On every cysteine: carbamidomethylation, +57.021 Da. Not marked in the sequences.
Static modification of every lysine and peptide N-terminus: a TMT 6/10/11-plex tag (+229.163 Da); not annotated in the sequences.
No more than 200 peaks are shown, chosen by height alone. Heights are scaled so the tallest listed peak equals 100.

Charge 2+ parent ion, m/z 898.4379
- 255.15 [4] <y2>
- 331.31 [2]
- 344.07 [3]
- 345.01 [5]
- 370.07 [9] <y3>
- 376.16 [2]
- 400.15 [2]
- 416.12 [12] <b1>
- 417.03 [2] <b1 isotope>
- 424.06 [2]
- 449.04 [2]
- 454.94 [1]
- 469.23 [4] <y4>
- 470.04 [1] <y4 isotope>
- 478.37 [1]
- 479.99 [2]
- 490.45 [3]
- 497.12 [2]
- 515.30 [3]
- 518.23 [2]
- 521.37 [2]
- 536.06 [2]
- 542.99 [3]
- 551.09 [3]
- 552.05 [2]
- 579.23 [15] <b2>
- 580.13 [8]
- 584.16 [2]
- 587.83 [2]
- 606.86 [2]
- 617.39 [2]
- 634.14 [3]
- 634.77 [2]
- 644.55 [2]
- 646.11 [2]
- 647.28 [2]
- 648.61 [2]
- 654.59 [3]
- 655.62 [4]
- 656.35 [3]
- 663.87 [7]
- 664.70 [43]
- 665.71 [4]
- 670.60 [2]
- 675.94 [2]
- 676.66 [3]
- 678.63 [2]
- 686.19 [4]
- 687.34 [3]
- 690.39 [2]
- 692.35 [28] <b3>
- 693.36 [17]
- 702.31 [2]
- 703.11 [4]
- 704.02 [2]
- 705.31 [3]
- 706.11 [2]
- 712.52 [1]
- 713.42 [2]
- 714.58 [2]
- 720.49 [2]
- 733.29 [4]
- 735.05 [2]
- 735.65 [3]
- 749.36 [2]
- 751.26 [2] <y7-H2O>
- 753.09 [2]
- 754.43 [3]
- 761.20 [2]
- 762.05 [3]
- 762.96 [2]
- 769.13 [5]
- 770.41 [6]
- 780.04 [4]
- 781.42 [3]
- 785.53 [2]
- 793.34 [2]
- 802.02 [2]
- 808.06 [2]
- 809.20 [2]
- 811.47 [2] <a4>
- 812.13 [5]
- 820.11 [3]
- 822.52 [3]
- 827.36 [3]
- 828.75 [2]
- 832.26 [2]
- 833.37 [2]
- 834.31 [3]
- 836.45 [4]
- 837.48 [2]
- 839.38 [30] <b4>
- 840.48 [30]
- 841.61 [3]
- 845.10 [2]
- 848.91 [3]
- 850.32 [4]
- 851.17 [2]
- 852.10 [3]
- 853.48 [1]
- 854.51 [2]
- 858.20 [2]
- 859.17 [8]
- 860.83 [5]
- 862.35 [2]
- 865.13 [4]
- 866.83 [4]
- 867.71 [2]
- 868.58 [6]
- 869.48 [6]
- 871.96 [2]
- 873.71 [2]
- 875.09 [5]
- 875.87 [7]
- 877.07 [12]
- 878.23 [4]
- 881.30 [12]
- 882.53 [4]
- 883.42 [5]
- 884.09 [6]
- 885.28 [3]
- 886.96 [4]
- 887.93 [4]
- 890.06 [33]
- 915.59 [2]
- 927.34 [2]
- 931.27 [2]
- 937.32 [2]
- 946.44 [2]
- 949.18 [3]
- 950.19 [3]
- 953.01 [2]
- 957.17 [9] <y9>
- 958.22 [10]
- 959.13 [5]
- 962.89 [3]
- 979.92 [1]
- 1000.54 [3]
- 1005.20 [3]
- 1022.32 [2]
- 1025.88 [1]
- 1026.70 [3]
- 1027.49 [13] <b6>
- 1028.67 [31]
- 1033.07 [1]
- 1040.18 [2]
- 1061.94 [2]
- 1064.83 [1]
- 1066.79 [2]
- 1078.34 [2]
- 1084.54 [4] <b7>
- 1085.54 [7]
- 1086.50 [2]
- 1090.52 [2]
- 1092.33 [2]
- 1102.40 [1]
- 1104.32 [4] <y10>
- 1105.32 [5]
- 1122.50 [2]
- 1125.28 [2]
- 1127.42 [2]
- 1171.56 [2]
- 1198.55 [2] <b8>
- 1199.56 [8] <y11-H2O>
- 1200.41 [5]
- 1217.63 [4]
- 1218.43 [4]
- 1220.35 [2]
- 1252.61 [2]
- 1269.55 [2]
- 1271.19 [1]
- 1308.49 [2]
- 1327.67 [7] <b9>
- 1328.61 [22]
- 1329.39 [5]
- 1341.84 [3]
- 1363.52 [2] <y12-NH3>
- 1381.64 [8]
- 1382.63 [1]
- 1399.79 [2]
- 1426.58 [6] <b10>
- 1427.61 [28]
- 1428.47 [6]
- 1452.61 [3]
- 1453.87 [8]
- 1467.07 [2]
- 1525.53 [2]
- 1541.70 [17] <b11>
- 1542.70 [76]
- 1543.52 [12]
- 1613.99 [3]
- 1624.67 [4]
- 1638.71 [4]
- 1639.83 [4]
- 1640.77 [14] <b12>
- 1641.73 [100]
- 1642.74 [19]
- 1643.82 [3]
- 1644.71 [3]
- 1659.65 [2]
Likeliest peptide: WYLFGMGNEVDVH (almost certain)
Chemical formula: C81[13C]4H119N18[15N]O22S
Calculated monoisotopic mass: 1794.8602 Da
Error: +0.6 ppm
Intensity explained: 18%
Bonds covered: 11 of 12
Measured neutral mass: 1794.861 Da

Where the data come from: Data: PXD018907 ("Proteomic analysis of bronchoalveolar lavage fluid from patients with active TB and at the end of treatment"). The biological material was derived from Homo sapiens. Recorded for this sample: material: bronchoalveolar lavage fluid supernatant; mixed groups: active TB pretreatment and end of treatment in one TMT set; extract: albumin and IgG depleted, C18 StageTip fractionated peptides; fraction: fraction 7. Cleavage enzyme: trypsin. The fragmentation method was CID, and the measurements were made on Orbitrap Fusion Lumos. Fragments were measured at unit resolution, so match them within 0.5 m/z.